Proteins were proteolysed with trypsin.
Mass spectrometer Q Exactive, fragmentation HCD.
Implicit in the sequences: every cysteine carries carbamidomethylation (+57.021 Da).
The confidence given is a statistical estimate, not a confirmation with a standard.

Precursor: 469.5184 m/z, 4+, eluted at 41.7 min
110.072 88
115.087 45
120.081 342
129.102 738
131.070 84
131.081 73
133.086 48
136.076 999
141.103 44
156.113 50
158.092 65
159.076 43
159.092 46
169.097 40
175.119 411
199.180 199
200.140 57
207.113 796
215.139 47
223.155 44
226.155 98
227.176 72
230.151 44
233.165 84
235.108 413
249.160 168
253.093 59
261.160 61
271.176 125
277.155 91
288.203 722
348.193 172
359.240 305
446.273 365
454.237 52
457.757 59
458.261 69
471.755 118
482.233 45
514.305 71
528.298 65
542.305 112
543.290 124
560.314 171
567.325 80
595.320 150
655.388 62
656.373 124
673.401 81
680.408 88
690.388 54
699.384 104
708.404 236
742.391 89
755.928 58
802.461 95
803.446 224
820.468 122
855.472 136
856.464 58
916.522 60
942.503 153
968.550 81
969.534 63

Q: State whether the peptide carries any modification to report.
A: None.

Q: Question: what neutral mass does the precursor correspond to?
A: It comes to 1874.044 Da, via (m/z − 1.00728) × 4.

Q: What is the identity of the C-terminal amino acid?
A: R, that is, arginine.

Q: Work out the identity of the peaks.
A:
175.119,y1+
288.203,y2+
359.240,y3+
446.273,y4+
560.314,y5+
673.401,y6+
820.468,y7+
235.108,b2+
348.193,b3+
942.503,b8+
471.755,b8++
528.298,b9++
158.092,y1-NH3+
271.176,y2-NH3+
542.305,y5-H2O+
543.290,y5-NH3+
655.388,y6-H2O+
656.373,y6-NH3+
802.461,y7-H2O+
803.446,y7-NH3+
916.522,y8-NH3+
699.384,y12-NH3++
755.928,y13-NH3++
207.113,a2+
131.081,SA-CO internal
159.076,SA internal
199.180,LL-CO internal
215.139,LT internal
227.176,LL internal
230.151,TK internal
233.165,IF-CO internal
249.160,YL-CO internal
253.093,DH internal
261.160,IF internal
277.155,YL internal
458.261,LTKD internal
482.233,TKDH internal
110.072,immonium H
120.081,immonium F
136.076,immonium Y

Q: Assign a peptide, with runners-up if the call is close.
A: AYLLTKDHIFLNSALR (confidence 99%)

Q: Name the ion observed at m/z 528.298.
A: The ion observed at m/z 528.298 is b9++. It represents the first 9 residues (AYLLTKDHI), charge 2+.

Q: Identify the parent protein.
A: D-glucuronyl C5-epimerase (GLCE, O94923), residues 457 to 472.

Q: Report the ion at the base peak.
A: Assignment for m/z 136.076: immonium Y, i.e. the immonium ion of tyrosine.